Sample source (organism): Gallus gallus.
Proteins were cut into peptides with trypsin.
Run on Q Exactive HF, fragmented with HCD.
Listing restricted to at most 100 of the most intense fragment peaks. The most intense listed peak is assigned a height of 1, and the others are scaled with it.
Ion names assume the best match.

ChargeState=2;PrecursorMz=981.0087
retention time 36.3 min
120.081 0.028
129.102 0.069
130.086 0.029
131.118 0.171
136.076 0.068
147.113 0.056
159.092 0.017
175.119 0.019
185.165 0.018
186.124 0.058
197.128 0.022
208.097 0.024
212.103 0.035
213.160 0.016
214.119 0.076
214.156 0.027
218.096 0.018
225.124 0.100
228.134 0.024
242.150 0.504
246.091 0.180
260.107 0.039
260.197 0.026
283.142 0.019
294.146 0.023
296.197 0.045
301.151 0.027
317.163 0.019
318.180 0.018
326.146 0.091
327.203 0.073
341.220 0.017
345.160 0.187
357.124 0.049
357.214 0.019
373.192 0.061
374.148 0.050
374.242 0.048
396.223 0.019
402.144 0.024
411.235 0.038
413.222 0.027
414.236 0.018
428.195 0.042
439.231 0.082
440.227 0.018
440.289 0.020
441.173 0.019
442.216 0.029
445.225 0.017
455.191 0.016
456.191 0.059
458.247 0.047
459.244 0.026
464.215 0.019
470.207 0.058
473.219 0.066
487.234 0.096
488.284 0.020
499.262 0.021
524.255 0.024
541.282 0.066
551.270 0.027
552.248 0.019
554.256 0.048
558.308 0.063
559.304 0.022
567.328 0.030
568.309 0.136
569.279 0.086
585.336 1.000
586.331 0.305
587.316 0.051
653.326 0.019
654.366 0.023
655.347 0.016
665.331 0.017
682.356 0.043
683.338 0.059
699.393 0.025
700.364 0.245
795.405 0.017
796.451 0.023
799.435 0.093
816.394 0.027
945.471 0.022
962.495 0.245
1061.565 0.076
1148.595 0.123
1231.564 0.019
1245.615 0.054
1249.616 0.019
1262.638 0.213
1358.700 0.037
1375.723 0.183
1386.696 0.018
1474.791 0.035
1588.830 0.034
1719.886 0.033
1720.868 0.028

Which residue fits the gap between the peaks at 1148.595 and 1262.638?
Between the peaks lies a gap of 114.043, matching asparagine (N), for which the residue mass is 114.043.

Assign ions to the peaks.
y1-H2O 129.10, y1-NH3 130.09, imm(Y) 136.08, y1 147.11, int. VI-CO 185.17, int. NV-CO 186.12, int. PN 212.10, int. VI 213.16, int. NV 214.12, a2 214.16, int. MN-CO 218.10, b2-NH3 225.12, int. IN 228.13, b2 242.15, int. MN 246.09, int. QM 260.11, y2 260.20, int. NSV-H2O 283.14, int. NSV 301.15, int. PNN 326.15, int. NVI 327.20, int. MNV 345.16, y3-NH3 357.21, b3 373.19, int. QMN 374.15, y3 374.24, int. VINS 414.24, int. PNNL 439.23, int. DPNN 441.17, int. MNVI 458.25, int. NSVY 464.22, b4-NH3 470.21, int. QMNV 473.22, b4 487.23, y4 488.28, y5-NH3 568.31, b5-NH3 569.28, y5 585.34, b6-NH3 682.36, y6-NH3 683.34, b6 699.39, y6 700.36, y7 799.44, y8-NH3 945.47, y8 962.50, y9 1061.57, y10 1148.60, y11-NH3 1245.62, y11 1262.64, y12 1375.72, y13 1474.79, y14 1588.83, y15 1719.89

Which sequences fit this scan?
LQMNVINSVYVDPNNLK
ID confidence: 99%
Close rivals: nothing close

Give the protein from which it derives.
alpha-glucosidase (SI, A0A8V0X7U5), residues 839 to 855.

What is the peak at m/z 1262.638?
The peak at m/z 1262.638 is y11: the last 11 residues (NSVYVDPNNLK), charge 1+.

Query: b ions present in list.
b2, b3, b4 and b6.

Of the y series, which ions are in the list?
y1, y2, y3, y4, y5, y6, y7, y8, y9, y10, y11, y12, y13, y14 and y15.